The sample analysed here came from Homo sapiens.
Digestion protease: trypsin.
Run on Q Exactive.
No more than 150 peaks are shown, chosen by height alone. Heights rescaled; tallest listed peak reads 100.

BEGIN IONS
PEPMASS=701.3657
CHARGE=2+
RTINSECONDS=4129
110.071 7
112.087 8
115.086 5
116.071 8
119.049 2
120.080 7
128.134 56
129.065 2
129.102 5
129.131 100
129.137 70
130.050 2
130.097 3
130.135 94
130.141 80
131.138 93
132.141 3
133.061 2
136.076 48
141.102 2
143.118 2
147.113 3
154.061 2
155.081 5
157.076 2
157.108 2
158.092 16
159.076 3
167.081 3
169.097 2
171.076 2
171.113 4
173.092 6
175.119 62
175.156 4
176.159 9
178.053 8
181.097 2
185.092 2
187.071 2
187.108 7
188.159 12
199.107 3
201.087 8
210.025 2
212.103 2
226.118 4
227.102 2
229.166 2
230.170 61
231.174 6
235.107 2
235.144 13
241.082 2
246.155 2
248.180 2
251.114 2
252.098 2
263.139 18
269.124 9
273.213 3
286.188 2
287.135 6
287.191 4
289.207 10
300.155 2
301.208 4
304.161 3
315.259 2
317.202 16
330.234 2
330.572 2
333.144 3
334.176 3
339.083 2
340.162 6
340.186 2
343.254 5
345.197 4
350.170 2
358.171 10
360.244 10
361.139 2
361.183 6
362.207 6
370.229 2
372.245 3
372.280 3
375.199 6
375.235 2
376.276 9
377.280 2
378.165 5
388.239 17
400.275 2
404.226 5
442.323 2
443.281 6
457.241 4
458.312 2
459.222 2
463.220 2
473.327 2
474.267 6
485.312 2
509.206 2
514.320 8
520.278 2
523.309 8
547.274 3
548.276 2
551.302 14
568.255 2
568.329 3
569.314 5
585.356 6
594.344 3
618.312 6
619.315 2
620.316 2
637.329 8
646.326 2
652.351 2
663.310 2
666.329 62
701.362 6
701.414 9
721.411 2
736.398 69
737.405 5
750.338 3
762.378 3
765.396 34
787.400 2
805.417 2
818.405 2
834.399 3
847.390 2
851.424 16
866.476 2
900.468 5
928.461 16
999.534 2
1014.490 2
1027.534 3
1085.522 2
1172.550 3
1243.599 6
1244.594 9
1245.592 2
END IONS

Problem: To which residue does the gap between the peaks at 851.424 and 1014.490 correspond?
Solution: The spacing comes out at 163.066. That corresponds to tyrosine (Y), residue mass 163.063.

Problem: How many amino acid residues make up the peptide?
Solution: 10 residues in total.

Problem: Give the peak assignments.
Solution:
y1 175.119
y2 304.161
y3 375.199
y4 474.267
y5 637.329
y6 736.398
y7 851.424
y8 1014.490
y9 1085.522
b1 317.202
b2 388.239
b3 551.302
b4 666.329
b5 765.396
b6 928.461
b7 1027.534
y1-18 157.108
y1-17 158.092
y2-17 287.135
y3-17 358.171
y4-17 457.241
y7-17 834.399
b2-18 370.229
a1 289.207
a2 360.244
a3 523.309
a5 737.405
a6 900.468
a7 999.534
prec^2+ 701.362
int. VA-28 143.118
int. VA 171.113
int. AE-28 173.092
int. AE 201.087
int. AY 235.107
int. VY-28 235.144
int. VY 263.139
int. VAE 300.155
int. YVA 334.176
int. VYV 362.207
int. YN[Deamidated]V 378.165
int. YVAE 463.220
immonium R-17 112.087
immonium Y 136.076
whole tag 230.170
reporter 128.134
reporter 129.131
reporter 129.137
reporter 130.135
reporter 130.141
reporter 131.138
reporter isotope 132.141
whole tag isotope 231.174

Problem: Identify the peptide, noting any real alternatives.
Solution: [TMT6plex]-SAYN[Deamidated]VYVAER
Match confidence: secure

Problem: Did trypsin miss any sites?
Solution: Missed sites: 0.